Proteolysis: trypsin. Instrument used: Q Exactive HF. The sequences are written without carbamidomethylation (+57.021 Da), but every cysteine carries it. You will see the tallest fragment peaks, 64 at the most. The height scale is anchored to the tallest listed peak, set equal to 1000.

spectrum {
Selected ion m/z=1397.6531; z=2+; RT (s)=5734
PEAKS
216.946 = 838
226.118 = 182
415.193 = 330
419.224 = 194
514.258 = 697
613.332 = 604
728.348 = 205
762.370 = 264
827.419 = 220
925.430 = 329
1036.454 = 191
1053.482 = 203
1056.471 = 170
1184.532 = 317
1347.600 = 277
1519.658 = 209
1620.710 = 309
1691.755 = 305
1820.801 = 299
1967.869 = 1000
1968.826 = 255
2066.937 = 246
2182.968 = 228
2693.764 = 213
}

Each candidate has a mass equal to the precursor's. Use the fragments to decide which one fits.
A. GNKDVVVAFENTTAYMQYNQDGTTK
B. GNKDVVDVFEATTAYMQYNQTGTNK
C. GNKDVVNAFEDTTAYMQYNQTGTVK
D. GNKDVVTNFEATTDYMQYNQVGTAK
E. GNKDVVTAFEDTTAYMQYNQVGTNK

Answer B: GNKDVVDVFEATTAYMQYNQTGTNK. The b and y ions that match come to 3 for A, 17 for B, 4 for C, 3 for D and 4 for E.

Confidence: 99%
Marked peaks: {"y4": 419.224, "y7": 762.370, "y8": 925.430, "y9": 1053.482, "y10": 1184.532, "y11": 1347.600, "y13": 1519.658, "y14": 1620.710, "y15": 1691.755, "y16": 1820.801, "y17": 1967.869, "y18": 2066.937, "b4": 415.193, "b5": 514.258, "b6": 613.332, "b7": 728.348, "b8": 827.419, "y9-NH3": 1036.454}